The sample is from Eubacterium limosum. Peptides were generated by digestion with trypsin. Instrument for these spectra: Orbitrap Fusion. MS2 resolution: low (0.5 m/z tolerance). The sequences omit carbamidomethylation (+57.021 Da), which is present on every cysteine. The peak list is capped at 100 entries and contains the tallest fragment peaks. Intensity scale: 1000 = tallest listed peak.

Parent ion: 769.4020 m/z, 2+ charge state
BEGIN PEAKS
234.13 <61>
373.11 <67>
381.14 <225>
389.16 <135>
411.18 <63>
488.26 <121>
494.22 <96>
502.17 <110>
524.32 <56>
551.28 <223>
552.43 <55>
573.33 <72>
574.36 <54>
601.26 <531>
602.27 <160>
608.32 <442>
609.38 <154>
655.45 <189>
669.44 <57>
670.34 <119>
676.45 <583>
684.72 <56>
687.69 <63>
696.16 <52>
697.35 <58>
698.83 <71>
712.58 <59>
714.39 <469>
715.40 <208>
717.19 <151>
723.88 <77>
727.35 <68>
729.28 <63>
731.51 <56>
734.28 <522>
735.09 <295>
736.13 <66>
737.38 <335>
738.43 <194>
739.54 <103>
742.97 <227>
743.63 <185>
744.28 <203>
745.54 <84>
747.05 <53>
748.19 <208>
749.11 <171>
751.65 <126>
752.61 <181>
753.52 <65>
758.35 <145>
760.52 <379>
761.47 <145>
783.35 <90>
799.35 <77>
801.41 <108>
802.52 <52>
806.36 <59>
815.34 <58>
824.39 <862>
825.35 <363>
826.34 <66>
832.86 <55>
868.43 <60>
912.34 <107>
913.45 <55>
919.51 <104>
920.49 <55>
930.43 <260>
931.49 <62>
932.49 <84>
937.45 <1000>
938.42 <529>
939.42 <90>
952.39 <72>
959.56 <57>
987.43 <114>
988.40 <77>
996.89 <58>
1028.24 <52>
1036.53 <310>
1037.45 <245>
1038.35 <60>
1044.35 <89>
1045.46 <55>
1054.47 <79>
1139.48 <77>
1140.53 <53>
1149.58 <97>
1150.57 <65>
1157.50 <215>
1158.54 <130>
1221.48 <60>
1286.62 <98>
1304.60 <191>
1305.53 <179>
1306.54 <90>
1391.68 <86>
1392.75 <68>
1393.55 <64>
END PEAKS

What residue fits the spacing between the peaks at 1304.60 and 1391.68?
The gap amounts to 87.08; the matching residue is serine (S) at residue mass 87.03.

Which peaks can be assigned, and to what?
y2 +SK: 234.13
y3 +F: 381.14
y4 +L: 494.22
y5 +G: 551.28
y6 +G: 608.32
y7 +E: 737.38
y8 +S: 824.39
y9 +L: 937.45
y10 +V: 1036.53
y11 +L: 1149.58
y12++ +C: 655.45
b3 +IDC: 389.16
b4 +L: 502.17
b5 +V: 601.26
b6 +L: 714.39
b7 +S: 801.41
b8 +E: 930.43
b9 +G: 987.43
b10 +G: 1044.35
b11 +L: 1157.50
b12 +F: 1304.60
b13 +S: 1391.68
y8-H2O: 806.36
b6-NH3: 697.35
b7-H2O: 783.35
b8-H2O: 912.34
b11-H2O: 1139.48
b12-H2O: 1286.62
a5: 573.33
p-H2O++: 760.52
y5 isotope: 552.43
b5 isotope: 602.27
y6 isotope: 609.38
b6 isotope: 715.40
y7 isotope: 738.43
b7 isotope: 802.52
y8 isotope: 825.35
b8-H2O isotope: 913.45
b8 isotope: 931.49
y9 isotope: 938.42
b9 isotope: 988.40
y10 isotope: 1037.45
b10 isotope: 1045.46
b11-H2O isotope: 1140.53
y11 isotope: 1150.57
b11 isotope: 1158.54
b12 isotope: 1305.53
b13 isotope: 1392.75

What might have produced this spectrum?
IDCLVLSEGGLFSK
Posterior probability: 99%

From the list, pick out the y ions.
y2, y3, y4, y5, y6, y7, y8, y9, y10, y11 and y12.

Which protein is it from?
PRC-barrel domain-containing protein (B2M23_07715, A0AAC9QTM1), residues 33 to 46 (other genes whose proteins hold it: 1).